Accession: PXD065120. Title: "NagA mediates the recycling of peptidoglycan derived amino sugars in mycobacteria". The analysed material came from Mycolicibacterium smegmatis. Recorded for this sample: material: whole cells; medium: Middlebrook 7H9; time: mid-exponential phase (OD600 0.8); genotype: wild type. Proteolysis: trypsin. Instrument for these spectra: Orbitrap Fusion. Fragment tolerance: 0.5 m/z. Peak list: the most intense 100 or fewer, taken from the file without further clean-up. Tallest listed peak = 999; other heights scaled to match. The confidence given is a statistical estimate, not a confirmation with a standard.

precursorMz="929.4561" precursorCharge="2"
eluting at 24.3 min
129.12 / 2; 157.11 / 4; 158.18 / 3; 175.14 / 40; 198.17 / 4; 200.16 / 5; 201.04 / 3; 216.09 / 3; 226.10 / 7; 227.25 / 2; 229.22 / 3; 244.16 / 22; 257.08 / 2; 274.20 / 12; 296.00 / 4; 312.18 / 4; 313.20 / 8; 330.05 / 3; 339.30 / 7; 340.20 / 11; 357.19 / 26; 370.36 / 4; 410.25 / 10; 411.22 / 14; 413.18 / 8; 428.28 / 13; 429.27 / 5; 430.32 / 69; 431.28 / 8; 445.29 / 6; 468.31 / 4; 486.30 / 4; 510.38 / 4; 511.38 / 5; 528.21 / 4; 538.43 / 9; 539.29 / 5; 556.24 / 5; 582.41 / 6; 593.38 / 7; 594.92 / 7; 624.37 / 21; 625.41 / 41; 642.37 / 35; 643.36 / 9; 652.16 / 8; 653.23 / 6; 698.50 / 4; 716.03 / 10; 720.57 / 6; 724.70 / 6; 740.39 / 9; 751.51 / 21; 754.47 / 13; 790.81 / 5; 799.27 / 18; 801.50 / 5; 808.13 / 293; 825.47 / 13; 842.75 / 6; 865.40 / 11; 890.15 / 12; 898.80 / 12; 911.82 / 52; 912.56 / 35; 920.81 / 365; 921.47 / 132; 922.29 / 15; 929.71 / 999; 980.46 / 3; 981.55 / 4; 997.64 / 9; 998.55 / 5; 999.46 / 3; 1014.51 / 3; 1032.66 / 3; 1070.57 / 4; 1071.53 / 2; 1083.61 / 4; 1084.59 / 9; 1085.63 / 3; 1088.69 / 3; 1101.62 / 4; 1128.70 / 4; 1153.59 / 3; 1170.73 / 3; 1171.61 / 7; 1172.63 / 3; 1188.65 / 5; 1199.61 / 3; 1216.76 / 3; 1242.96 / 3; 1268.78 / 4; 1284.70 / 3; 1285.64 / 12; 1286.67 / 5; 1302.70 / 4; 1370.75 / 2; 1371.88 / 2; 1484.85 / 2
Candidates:
1) QDLAQNSSTAAEPDRVR, 99%
Mods: none
Chemical formula: C74H124N26O30
Error: -0.0 ppm
Explained intensity: 42%
Bond coverage: 8 of 16
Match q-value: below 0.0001
Protein match: Pyruvate dehydrogenase E1 component (aceE, A0R0B0)
Species: Mycolicibacterium smegmatis
Observed mass: 1856.898 Da
Order not shown by the fragments: Q5-E12, P13-D14
Peak identities:
mz,ion
175.14,y1
274.20,y2
430.32,y3
642.37,y5
716.03,y13²⁺
751.51,y14²⁺
808.13,y15²⁺
865.40,y16²⁺
244.16,b2
357.19,b3
428.28,b4
413.18,y3-NH3
624.37,y5-H2O
625.41,y5-NH3
754.47,y6-NH3
825.47,y7-NH3
997.64,y9-NH3
1084.59,y10-NH3
1171.61,y11-NH3
340.20,b3-NH3
410.25,b4-H2O
411.22,b4-NH3
538.43,b5-H2O
740.39,b7-NH3
920.81,p-H2O²⁺
429.27,b4 M+1
431.28,y3 M+1
643.36,y5 M+1
1085.63,y10-NH3 M+1
1172.63,y11-NH3 M+1